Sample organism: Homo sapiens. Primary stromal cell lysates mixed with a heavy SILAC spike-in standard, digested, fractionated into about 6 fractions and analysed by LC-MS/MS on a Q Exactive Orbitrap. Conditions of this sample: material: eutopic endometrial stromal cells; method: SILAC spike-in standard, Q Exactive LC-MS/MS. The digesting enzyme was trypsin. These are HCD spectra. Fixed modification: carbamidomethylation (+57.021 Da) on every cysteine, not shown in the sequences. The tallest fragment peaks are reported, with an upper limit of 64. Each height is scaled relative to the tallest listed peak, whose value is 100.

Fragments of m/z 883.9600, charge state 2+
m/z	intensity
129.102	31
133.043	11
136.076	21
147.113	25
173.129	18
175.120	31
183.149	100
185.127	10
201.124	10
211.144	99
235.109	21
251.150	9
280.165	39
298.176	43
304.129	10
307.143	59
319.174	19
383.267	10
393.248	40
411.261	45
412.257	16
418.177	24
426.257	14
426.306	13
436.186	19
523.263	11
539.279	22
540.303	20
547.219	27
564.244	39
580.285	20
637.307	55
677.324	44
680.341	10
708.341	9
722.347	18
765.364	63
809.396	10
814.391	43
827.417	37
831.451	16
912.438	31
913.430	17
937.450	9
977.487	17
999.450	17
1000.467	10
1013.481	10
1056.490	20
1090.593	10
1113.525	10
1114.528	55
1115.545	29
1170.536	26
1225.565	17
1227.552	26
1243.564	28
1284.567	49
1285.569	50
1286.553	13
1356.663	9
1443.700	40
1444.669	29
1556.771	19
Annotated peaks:
- y1+, 147.113
- y2+, 307.143
- y3+, 436.186
- y4+, 564.244
- y5+, 677.324
- y6+, 814.391
- y8+, 1013.481
- y9+, 1114.528
- y10+, 1243.564
- y11+, 1356.663
- y12+, 1443.700
- y12++, 722.347
- y13+, 1556.771
- y14++, 827.417
- b2+, 211.144
- b4+, 411.261
- b10+, 1090.593
- y1-H2O+, 129.102
- y3-H2O+, 418.177
- y4-NH3+, 547.219
- y10-H2O+, 1225.565
- b4-H2O+, 393.248
- a2+, 183.149
- a4+, 383.267
- int. IS-CO, 173.129
- int. IS, 201.124
- int. HI, 251.150
- int. PIS-H2O, 280.165
- int. PIS, 298.176
- int. PISLE, 540.303
- imm C(cam), 133.043
Sequence: IPISLETQAHIQECK
Match probability: 0.99
PTMs: only the fixed ones | Elemental formula: C76H127N21O25S | Theoretical neutral mass: 1765.9033 Da | Matched intensity: 58% | Bond coverage: 13 of 14